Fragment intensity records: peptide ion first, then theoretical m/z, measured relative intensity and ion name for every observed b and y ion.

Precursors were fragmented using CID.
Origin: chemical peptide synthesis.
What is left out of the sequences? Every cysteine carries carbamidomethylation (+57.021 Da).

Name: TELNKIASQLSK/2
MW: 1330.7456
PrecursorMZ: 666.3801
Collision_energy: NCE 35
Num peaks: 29
231.098 20 b2
234.145 12 y2
344.182 8 b3
347.229 7 y3
385.724 1 b7^2+
429.240 1 b8^2+
437.771 6 y8^2+
458.225 14 b4
475.287 6 y4
493.269 2 b9^2+
494.793 13 y9^2+
549.811 1 b10^2+
551.335 86 y10^2+
562.320 38 y5
586.320 12 b5
593.327 4 b11^2+
615.856 10 y11^2+
633.357 85 y6
699.404 33 b6
746.441 100 y7
770.441 20 b7
857.473 6 b8
874.536 33 y8
985.531 7 b9
988.579 36 y9
1098.615 16 b10
1101.663 17 y10
1185.647 9 b11
1230.705 1 y11

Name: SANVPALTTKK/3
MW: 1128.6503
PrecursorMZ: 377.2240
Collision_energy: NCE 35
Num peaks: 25
138.108 1 y2^2+
147.113 1 y1
159.076 19 b2
188.631 1 y3^2+
239.155 1 y4^2+
273.119 2 b3
275.208 1 y2
295.697 1 y5^2+
331.216 1 y6^2+
372.188 1 b4
376.255 1 y3
379.742 1 y7^2+
429.276 15 y8^2+
469.241 1 b5
477.303 13 y4
486.298 100 y9^2+
492.280 1 b10^2+
521.816 11 y10^2+
540.278 2 b6
590.387 2 y5
653.362 1 b7
661.424 1 y6
754.409 1 b8
758.477 13 y7
857.545 1 y8

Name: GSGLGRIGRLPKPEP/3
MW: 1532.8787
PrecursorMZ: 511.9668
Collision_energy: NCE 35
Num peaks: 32
145.061 1 b2
202.082 1 b3
245.113 3 y2
284.160 1 y5^2+
315.166 1 b4
321.190 1 b7^2+
342.166 1 y3
372.188 1 b5
418.753 2 y7^2+
427.751 5 b9^2+
447.264 1 y8^2+
470.261 3 y4
484.293 15 b10^2+
503.806 11 y9^2+
528.289 1 b6
532.820 1 b11^2+
567.314 1 y5
596.867 21 b12^2+
610.367 2 y11^2+
641.373 1 b7
645.394 14 b13^2+
680.398 2 y6
695.420 6 y13^2+
698.394 1 b8
709.915 100 b14^2+
836.499 1 y7
854.495 1 b9
893.520 1 y8
967.580 1 b10
1006.604 1 y9
1064.632 1 b11
1219.727 1 y11